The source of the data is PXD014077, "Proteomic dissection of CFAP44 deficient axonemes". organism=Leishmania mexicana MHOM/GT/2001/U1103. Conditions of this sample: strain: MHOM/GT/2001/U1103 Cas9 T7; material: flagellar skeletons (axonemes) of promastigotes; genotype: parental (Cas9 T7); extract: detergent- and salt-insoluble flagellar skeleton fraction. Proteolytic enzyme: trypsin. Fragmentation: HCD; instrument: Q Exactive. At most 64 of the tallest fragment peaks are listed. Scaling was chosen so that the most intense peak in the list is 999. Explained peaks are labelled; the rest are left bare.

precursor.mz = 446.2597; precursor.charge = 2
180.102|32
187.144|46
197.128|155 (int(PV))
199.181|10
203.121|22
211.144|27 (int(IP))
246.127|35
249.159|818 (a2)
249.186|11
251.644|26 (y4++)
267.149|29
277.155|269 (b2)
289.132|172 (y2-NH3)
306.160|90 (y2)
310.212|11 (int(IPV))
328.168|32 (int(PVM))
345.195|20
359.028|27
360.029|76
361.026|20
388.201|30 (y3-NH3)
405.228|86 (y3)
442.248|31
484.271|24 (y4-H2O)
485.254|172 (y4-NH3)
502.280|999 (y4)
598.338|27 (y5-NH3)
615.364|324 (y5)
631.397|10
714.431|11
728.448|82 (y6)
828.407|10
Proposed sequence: YLIPVMR, 99%
Elemental formula: C42H70N10O9S
Theoretical neutral mass: 890.5048 Da
Bond coverage: 5 of 6
From protein: Carbamoyl phosphate synthase arginine-specific large chain (LMXM_16_0590, E9AQL8)
Location: 1565-1571
Organism: Leishmania mexicana
Precursor neutral mass: 890.505 Da
Order not fixed by the main ion series: M6-R7